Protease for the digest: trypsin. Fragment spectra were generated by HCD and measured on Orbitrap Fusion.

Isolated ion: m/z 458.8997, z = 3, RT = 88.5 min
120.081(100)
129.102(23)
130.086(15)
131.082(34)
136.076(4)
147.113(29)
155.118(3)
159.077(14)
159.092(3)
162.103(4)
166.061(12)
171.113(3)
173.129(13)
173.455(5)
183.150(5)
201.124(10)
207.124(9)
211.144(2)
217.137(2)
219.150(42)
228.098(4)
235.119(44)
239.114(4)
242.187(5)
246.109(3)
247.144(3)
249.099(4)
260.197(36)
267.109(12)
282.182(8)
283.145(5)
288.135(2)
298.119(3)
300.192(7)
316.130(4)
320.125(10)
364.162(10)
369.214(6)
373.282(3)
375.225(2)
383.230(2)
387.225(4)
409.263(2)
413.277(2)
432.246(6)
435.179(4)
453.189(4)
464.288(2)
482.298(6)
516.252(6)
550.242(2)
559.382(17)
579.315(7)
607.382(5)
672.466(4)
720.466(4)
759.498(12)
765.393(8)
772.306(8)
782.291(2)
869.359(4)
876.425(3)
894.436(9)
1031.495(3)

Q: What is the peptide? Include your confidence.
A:
1) FVPHEWFGDLK 0.99

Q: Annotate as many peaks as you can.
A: 120.081: imm(F), 129.102: y1-H2O, 130.086: y1-NH3, 147.113: y1, 159.092: imm(W), 207.124: int. PH-CO, 219.150: a2, 235.119: int. PH, 239.114: int. HE-CO, 242.187: y2-H2O, 247.144: b2, 249.099: int. HE-H2O, 260.197: y2, 267.109: int. HE, 288.135: int. EW-CO, 298.119: int. EW-H2O, 316.130: int. EW, 320.125: int. FGD, 364.162: int. PHE, 375.225: y3, 432.246: y4, 435.179: int. HEW-H2O, 453.189: int. HEW, 516.252: y8 2+, 550.242: int. PHEW, 579.315: y5, 765.393: y6, 876.425: y7-H2O, 894.436: y7, 1031.495: y8
Looks chimeric with: SASIVSLLK (2+), giving 159.077: b2, 246.109: b3, 373.282: y3, 559.382: y5, 672.466: y6, 759.498: y7